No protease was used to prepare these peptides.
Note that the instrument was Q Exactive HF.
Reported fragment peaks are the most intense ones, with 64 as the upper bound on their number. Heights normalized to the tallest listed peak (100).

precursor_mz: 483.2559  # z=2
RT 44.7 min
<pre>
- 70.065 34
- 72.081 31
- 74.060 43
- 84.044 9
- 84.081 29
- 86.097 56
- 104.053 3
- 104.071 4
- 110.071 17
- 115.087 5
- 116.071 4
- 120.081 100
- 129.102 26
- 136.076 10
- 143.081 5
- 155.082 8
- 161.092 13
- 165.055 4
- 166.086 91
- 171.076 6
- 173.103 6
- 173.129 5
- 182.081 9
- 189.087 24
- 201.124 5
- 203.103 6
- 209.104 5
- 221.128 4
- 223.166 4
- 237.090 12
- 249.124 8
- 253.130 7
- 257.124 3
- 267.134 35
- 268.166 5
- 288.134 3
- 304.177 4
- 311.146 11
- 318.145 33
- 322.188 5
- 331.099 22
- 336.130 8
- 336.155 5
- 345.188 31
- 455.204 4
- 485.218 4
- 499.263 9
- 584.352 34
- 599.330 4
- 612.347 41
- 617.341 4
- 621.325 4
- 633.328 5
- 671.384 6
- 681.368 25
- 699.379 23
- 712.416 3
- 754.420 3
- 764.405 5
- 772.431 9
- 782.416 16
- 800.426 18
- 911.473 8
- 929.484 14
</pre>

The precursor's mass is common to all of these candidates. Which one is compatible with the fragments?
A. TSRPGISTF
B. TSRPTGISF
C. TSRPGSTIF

Best fit: A
Matching the b and y ions to the spectrum gives 9 for A, 5 for B and 6 for C.

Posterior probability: 99%
Labelled peaks: 70.065 [imm. P] | 74.060 [a1] | 86.097 [imm. L/I] | 120.081 [imm. F] | 155.082 [int PG] | 161.092 [a2] | 166.086 [y1] | 171.076 [b2-H2O] | 173.129 [int IS-CO] | 189.087 [b2] | 201.124 [int IS] | 249.124 [y2-H2O] | 267.134 [y2] | 268.166 [int PGI] | 336.155 [y3-H2O] | 345.188 [b3] | 499.263 [b5] | 584.352 [a6] | 612.347 [b6] | 621.325 [y6] | 671.384 [a7] | 681.368 [b7-H2O] | 699.379 [b7] | 772.431 [a8] | 782.416 [b8-H2O] | 800.426 [b8]